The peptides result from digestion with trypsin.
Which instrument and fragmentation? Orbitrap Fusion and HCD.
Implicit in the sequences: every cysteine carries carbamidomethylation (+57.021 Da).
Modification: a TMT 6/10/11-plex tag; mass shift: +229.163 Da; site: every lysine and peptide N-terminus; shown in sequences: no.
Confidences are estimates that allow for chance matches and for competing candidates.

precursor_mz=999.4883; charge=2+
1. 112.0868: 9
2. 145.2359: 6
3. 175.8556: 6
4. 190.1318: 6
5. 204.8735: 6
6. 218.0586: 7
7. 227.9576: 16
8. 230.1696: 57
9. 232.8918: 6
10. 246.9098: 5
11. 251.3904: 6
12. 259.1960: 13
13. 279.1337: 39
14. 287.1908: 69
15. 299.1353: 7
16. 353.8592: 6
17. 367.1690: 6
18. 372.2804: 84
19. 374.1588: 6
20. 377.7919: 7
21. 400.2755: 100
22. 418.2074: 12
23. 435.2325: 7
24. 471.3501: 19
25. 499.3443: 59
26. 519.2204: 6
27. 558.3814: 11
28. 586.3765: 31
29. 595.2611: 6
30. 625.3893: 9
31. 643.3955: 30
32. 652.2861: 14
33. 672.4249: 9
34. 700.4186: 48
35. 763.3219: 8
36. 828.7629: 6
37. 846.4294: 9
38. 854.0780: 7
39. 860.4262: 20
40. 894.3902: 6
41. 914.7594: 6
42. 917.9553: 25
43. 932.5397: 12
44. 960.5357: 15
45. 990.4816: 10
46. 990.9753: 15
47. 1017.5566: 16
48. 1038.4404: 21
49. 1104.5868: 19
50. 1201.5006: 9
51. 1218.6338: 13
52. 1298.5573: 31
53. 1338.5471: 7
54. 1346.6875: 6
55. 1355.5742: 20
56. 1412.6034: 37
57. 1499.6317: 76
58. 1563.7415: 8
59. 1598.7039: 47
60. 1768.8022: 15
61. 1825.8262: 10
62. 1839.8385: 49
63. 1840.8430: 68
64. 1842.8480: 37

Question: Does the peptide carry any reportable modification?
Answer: No, nothing to report.

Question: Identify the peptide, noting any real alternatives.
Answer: GIVSGGPYGSNQGCRPY, 99%

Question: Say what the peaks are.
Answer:
  112.0868 imm(R-NH3)
  218.0586 internal-GC
  230.1696 tag ion
  259.1960 a1
  279.1337 y2
  287.1908 b1
  299.1353 internal-SGGP
  372.2804 a2
  374.1588 internal-GCR
  400.2755 b2
  418.2074 y3-NH3
  435.2325 y3
  471.3501 a3
  499.3443 b3
  519.2204 internal-PYGSN
  558.3814 a4
  586.3765 b4
  595.2611 y4
  625.3893 b5-H2O
  643.3955 b5
  652.2861 y5
  672.4249 a6
  700.4186 b6
  763.3219 y6-NH3
  860.4262 b15++
  894.3902 y7
  932.5397 a8
  960.5357 b8
  990.4816 precursor-H2O++
  990.9753 precursor-NH3++
  1017.5566 b9
  1038.4404 y9
  1104.5868 b10
  1201.5006 y10
  1218.6338 b11
  1298.5573 y11
  1338.5471 y12-NH3
  1346.6875 b12
  1355.5742 y12
  1412.6034 y13
  1499.6317 y14
  1563.7415 b14
  1598.7039 y15

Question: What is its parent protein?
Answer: Cathepsin B, isoform A (CtsB, Q9VY87), residues 172 to 188.

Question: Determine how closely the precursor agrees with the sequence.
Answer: Theoretical m/z 999.4887; mass error -0.4 ppm.

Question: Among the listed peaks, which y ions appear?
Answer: y2, y3, y4, y5, y7, y9, y10, y11, y12, y13, y14 and y15.

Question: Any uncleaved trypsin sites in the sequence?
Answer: No missed cleavages.